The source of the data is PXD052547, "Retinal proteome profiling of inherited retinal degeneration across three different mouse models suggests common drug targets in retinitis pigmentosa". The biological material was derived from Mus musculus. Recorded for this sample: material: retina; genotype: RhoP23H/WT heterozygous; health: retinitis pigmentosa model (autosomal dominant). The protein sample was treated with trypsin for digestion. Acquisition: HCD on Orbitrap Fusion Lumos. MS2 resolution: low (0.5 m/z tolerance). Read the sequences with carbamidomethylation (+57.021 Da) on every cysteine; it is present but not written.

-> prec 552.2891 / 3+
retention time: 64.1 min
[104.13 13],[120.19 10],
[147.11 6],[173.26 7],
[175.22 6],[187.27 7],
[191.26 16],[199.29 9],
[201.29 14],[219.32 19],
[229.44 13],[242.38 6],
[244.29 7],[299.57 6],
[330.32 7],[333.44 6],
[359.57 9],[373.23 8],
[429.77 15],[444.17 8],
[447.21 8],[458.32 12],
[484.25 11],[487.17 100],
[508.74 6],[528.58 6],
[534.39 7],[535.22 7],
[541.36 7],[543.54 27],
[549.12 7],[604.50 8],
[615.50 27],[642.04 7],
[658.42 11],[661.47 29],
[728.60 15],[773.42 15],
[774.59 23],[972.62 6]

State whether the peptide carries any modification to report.
Nope.

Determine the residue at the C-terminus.
R (arginine).

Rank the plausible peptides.
GDAEGQLQQLQQALR (99%)

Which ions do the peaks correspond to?
m/z 175.22: y1
m/z 359.57: y3
m/z 487.17: y4
m/z 615.50: y5
m/z 728.60: y6
m/z 642.04: y11^2
m/z 173.26: b2
m/z 373.23: b4
m/z 541.36: b6-NH3